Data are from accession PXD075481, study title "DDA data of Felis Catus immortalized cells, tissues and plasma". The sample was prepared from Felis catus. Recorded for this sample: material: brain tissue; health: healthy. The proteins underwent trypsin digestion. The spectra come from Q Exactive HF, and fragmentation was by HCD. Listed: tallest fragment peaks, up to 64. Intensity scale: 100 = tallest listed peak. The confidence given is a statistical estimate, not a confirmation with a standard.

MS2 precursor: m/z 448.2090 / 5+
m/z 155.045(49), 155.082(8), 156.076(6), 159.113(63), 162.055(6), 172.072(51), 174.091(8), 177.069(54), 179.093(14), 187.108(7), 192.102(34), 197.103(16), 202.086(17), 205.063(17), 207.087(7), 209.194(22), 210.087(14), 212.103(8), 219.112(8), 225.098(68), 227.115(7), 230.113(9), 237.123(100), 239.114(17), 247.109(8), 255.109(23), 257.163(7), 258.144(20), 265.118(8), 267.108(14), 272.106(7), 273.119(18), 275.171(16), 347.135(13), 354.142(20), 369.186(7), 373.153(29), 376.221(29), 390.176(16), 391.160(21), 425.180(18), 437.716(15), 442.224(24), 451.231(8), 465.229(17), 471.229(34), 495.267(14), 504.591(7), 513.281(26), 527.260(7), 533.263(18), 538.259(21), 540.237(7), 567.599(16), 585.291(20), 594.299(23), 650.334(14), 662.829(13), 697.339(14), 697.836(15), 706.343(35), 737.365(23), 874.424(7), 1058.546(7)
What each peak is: {"275.171": "y2", "376.221": "y3", "513.281": "y4", "650.334": "y5", "737.365": "y6", "369.186": "y6(2+)", "874.424": "y7", "437.716": "y7(2+)", "1058.546": "y9", "594.299": "y10(2+)", "662.829": "y11(2+)", "442.224": "y11(3+)", "706.343": "y12(2+)", "471.229": "y12(3+)", "533.263": "y14(3+)", "258.144": "y2-17", "495.267": "y4-18", "585.291": "y10-18(2+)", "697.339": "y12-18(2+)", "697.836": "y12-17(2+)", "347.135": "internal C[Carbamidomethyl]SV", "354.142": "internal SHE", "425.180": "internal SHEA", "451.231": "internal HEAL"}
ID: NTYTC[Carbamidomethyl]SVSHEALHSHHTQK
Assignment confidence: near certain
PTMs: carbamidomethylation on C5
Chemical formula: C93H141N31O32S
Calculated monoisotopic mass: 2236.0080 Da
Precursor mass error: +0.3 ppm
Neutral mass: 2236.009 Da
Peptide ends: one end was not made by the enzyme